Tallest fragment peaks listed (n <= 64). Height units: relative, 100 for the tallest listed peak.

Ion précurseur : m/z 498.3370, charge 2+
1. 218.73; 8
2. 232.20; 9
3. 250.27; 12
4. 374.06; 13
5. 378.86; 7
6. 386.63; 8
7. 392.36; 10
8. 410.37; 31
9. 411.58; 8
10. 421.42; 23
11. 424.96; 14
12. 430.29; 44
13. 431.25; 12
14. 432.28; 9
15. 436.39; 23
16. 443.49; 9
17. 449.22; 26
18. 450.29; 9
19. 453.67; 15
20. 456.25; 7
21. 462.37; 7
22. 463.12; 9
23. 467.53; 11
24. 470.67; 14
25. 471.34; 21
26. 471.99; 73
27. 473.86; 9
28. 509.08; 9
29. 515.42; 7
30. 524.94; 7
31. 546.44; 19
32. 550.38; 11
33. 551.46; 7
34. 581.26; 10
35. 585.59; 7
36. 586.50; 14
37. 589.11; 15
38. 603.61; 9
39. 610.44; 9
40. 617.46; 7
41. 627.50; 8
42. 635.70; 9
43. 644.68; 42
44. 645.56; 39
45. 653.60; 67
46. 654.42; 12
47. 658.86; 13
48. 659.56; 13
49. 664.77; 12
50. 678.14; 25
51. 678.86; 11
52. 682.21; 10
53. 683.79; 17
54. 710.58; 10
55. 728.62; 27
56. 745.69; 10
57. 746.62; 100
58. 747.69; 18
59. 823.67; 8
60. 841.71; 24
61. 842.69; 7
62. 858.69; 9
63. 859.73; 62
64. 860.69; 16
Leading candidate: K(+8.01)LTVK(+8.01)PGTK(+8.01) [confident]
Modifications: a heavy SILAC label on K1, a heavy SILAC label on K5 and a heavy SILAC label on K9
Calculated mass: 994.6601 Da
Mass error: -0.7 ppm
Share of listed intensity explained: 39%
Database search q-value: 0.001
From protein: Poly [ADP-ribose] polymerase 1 (Parp1, P11103)
Neutral mass: 994.659 Da
Order not fixed by the main ion series: P6-T8
Labelled peaks: b2 at 250.27, y7^2 at 374.06, y4-18 at 392.36, y4 at 410.37, y8^2 at 430.29, y5 at 546.44, b5 at 586.50, y6-18 at 627.50, y6 at 645.56, y7-18 at 728.62, y7 at 746.62, y7 iso1 at 747.69, b8-18 at 823.67, b8 at 841.71, y8 at 859.73, y8 iso1 at 860.69

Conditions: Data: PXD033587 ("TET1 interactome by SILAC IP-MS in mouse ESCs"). The sample was taken from Mus musculus. Experimental condition: material: embryonic stem cells; silac mix: empty vector IP (light) vs Tet1 FLAG IP (heavy). Enzyme: trypsin. Acquired on LTQ Orbitrap Velos with CID. Fragment m/z values are accurate only to about 0.5.